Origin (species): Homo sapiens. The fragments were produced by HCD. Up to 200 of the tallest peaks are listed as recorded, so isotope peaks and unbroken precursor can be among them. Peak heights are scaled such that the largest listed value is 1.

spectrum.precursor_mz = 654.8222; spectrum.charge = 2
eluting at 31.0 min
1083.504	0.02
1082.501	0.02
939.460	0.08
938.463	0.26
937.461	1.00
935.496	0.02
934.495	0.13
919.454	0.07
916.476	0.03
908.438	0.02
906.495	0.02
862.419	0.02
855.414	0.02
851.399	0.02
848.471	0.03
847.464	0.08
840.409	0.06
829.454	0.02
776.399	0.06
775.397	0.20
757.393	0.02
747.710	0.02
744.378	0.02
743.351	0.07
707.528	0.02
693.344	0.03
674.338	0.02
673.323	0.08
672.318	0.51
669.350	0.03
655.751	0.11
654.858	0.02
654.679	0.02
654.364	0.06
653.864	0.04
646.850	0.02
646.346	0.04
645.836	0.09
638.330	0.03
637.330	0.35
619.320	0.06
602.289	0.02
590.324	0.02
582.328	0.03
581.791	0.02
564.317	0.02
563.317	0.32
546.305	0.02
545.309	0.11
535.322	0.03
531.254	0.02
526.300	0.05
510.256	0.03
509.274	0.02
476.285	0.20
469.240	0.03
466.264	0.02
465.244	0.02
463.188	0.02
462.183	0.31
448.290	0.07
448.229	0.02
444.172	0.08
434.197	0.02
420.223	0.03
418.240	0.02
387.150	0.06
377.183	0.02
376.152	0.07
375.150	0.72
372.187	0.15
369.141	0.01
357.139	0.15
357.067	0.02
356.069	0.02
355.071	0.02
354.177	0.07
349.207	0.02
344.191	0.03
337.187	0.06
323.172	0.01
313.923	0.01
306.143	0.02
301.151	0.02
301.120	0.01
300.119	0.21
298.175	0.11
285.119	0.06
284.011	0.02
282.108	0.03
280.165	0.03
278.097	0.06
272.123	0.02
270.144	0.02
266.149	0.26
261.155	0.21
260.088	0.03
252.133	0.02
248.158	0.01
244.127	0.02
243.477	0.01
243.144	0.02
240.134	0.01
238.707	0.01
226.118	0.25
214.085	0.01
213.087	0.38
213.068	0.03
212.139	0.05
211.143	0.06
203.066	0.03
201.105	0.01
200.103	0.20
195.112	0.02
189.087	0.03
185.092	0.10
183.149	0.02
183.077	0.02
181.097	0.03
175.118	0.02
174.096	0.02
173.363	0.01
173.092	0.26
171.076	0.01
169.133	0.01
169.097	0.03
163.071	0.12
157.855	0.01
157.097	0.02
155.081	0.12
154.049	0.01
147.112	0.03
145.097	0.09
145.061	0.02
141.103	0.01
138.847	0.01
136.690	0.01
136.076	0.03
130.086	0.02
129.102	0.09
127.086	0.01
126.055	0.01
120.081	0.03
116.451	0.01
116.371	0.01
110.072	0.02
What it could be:
* ATAQPPAPLSPDSG (0.99)
Mods: none; Monoisotopic mass: 1307.6357 Da; Share of listed intensity explained: 75%; Bonds covered: 10 of 13; Source protein: Tripartite motif-containing protein 16 (TRIM16, O95361); Protein's organism: Homo sapiens; Measured neutral mass: 1307.630 Da
Annotation: 141.103 -> int PA-CO; 145.061 -> y2-H2O; 145.097 -> a2; 155.081 -> b2-H2O; 157.097 -> int SP-CO; 163.071 -> y2; 169.097 -> int PA; 173.092 -> b2; 174.096 -> b2 13C; 183.149 -> int PL-CO; 185.092 -> int SP; 195.112 -> int PP; 200.103 -> int AQ; 201.105 -> int AQ 13C; 203.066 -> int DS; 211.143 -> int PL; 213.087 -> int PD; 226.118 -> b3-H2O; 244.127 -> b3; 260.088 -> y3-H2O; 266.149 -> int PPA; 278.097 -> y3; 280.165 -> int PLS-H2O; 282.108 -> int SPD-H2O; 298.175 -> int PLS; 300.119 -> int SPD; 301.120 -> int SPD 13C; 301.151 -> int TAQ; 323.172 -> int QPP; 344.191 -> a4; 354.177 -> b4-H2O; 357.139 -> y4-H2O; 372.187 -> b4; 375.150 -> y4; 376.152 -> y4 13C; 387.150 -> int SPDS; 444.172 -> y5-H2O; 462.183 -> y5; 463.188 -> y5 13C; 466.264 -> int PAPLS; 469.240 -> b5; 476.285 -> int PPAPL; 510.256 -> int PLSPD; 563.317 -> int PPAPLS; 564.317 -> int PPAPLS 13C; 619.320 -> b7-H2O; 637.330 -> b7; 638.330 -> b7 13C; 672.318 -> y7; 673.323 -> y7 13C; 743.351 -> y8; 829.454 -> b9-H2O; 840.409 -> y9; 847.464 -> b9; 848.471 -> b9 13C; 919.454 -> y10-H2O; 934.495 -> b10; 935.496 -> b10 13C; 937.461 -> y10; 938.463 -> y10 13C; 939.460 -> y10 13C2